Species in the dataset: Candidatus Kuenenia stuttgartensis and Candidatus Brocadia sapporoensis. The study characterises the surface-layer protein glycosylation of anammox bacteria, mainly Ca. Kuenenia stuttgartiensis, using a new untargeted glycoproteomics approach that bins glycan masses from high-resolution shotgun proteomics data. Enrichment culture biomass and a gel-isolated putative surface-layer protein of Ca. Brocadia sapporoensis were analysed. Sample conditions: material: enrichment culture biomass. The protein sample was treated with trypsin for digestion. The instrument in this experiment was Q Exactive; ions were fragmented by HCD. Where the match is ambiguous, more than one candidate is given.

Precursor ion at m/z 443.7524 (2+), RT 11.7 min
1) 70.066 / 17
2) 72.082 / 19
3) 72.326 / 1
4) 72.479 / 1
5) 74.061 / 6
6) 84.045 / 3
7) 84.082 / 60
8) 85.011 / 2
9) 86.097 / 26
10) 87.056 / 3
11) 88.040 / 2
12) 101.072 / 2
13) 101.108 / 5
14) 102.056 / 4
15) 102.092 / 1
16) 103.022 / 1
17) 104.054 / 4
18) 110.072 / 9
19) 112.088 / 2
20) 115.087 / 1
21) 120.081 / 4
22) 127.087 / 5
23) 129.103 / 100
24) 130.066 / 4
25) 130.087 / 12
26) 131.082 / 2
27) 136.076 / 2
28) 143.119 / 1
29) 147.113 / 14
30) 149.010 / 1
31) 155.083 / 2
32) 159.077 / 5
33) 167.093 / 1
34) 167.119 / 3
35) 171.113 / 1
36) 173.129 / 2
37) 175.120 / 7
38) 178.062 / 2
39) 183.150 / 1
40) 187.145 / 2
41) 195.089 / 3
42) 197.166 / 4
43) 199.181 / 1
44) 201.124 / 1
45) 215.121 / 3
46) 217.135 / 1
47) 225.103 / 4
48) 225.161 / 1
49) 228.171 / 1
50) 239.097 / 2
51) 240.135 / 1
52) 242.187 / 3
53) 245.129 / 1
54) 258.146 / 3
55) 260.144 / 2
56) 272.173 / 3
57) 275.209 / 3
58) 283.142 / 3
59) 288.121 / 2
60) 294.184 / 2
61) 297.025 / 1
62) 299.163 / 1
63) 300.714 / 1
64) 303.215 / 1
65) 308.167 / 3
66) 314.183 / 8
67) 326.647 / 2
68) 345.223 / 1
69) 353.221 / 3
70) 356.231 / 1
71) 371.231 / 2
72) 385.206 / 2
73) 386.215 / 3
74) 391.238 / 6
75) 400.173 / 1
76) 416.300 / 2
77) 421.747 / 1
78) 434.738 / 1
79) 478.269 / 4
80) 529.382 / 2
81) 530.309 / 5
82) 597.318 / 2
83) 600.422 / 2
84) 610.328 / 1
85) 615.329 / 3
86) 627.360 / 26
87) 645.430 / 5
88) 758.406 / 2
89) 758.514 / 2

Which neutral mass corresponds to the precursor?
885.490 Da, obtained as 2 × (m/z − 1.00728).

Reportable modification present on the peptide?
None.

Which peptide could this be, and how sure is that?
KMPGQLGR
Estimated confidence: firm, 99%

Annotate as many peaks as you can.
- 175.120: y1 +R
- 345.223: y3 +LG
- 530.309: y5 +GQ
- 627.360: y6 +P
- 314.183: y6²⁺
- 758.406: y7 +M
- 260.144: b2 +KM
- 610.328: y6-NH3
- 101.108: a1
- 283.142: int. PGQ
- 70.066: immonium P
- 84.045: immonium Q-NH3
- 84.082: immonium K-NH3
- 86.097: immonium L/I
- 101.072: immonium Q
- 104.054: immonium M
- 112.088: immonium R-NH3

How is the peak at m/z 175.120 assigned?
The ion y1 accounts for m/z 175.120: the last residue (R), charge 1+.